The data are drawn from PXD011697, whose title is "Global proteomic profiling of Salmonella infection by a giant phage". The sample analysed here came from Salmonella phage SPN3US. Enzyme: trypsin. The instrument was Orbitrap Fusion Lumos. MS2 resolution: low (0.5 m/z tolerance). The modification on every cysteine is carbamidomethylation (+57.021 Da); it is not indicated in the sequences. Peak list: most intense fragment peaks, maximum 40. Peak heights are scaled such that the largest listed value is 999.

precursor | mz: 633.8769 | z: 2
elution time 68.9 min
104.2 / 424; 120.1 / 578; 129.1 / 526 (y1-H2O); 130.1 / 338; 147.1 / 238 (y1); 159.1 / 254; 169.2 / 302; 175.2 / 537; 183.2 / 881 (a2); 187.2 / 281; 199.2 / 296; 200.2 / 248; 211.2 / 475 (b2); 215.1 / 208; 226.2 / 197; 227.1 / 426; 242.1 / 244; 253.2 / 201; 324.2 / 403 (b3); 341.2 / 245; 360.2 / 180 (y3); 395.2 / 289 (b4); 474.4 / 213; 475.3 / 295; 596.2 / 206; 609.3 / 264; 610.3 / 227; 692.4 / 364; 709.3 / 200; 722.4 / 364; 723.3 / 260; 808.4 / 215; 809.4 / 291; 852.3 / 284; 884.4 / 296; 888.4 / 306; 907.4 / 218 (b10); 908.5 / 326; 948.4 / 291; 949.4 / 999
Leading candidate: (+26)-AILAAAGIAENVK, probability 0.40
Measured neutral mass: 1265.739 Da